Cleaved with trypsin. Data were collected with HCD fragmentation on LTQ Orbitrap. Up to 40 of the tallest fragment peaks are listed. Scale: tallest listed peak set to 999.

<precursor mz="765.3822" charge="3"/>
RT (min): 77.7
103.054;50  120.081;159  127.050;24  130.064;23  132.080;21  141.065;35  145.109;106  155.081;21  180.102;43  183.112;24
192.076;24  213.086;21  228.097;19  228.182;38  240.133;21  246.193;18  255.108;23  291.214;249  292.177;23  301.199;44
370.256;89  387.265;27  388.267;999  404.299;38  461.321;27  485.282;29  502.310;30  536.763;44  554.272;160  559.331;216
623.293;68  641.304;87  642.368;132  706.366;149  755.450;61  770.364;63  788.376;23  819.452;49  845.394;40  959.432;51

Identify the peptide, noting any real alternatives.
1. (+144.10)-FFDSFGNLSSASAIM(+15.99)GNPK(+144.10), 99%

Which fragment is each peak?
y1 +K(+144.10) (291.214), y2 +P (388.267), y3 +N (502.310), y4 +G (559.331), y5 +M(+15.99) (706.366), y6 +I (819.452), b1 +(+144.10)-F (292.177), b3 +FD (554.272), b4 +S (641.304), b5 +F (788.376), b6 +G (845.394), b7 +N (959.432), y2-18 (370.256), y3-17 (485.282), y5-64 (642.368), y6-64 (755.450), b4-18 (623.293), b5-18 (770.364), immonium F (120.081), whole tag (145.109)

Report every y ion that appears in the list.
y1, y2, y3, y4, y5 and y6.

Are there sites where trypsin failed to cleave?
No missed sites.